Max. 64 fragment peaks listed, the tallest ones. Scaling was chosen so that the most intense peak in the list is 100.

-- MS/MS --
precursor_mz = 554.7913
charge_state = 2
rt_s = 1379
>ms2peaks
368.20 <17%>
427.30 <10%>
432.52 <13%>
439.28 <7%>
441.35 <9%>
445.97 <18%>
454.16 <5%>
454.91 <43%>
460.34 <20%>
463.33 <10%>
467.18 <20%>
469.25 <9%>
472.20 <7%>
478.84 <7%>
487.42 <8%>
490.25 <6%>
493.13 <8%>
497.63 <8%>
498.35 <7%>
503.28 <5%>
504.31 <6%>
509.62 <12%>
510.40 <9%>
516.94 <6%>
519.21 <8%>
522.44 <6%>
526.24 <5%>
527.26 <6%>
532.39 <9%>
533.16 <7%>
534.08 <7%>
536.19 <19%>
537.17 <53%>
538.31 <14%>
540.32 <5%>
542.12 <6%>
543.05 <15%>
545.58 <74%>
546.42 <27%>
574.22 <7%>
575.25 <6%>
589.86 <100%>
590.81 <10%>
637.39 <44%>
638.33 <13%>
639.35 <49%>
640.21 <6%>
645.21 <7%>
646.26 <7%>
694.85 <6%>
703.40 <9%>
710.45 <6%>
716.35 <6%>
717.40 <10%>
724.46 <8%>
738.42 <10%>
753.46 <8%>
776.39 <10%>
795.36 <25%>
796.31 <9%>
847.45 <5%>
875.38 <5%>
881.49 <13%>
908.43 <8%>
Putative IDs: {"AEIGTPIHDR": "secure, 99%"}
Mods: none
Bonds covered: 6 of 9
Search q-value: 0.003
Taxon: Chlamydomonas reinhardtii
Cleavage: one end was not made by the enzyme
Order not shown by the fragments: A1-E2, H8-R10
Ion assignments: {"parent-H2O 2+": 545.58, "y5": 637.39, "y8 2+": 454.91, "y7": 795.36, "y5 iso1": 638.33, "y6": 738.42, "y3": 427.30, "y7 iso1": 796.31, "y8": 908.43, "b5": 472.20, "y4": 540.32}

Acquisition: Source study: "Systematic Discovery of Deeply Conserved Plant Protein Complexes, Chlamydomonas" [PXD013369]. The origin of the sample is Chlamydomonas reinhardtii. The sample: run type: fraction series; material: whole cells; fraction: 50. The proteins were cleaved with trypsin. The technique used to fragment the peptides was CID. Fragment tolerance: 0.5 m/z.